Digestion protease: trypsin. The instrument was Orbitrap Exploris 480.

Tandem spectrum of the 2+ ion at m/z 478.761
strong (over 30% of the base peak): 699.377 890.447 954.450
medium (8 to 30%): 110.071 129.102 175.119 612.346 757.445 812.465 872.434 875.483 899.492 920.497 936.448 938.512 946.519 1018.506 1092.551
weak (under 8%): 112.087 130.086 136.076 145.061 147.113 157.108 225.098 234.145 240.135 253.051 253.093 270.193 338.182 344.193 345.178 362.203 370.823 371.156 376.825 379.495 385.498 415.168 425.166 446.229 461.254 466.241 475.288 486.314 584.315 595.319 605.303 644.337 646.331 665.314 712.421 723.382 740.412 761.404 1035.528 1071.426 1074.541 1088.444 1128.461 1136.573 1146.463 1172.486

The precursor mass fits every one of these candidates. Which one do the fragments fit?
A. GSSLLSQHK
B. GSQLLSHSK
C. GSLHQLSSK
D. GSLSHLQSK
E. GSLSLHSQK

Answer: D

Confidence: 0.99
Fragment annotation:
147.113: y1
234.145: y2
362.203: y3
475.288: y4
612.346: y5
699.377: y6
812.465: y7
899.492: y8
145.061: b2
345.178: b4
595.319: b6
723.382: b7
129.102: y1-H2O
130.086: y1-NH3
344.193: y3-H2O
240.135: b3-H2O
338.182: internal LSH
466.241: internal SHLQ
110.071: immonium H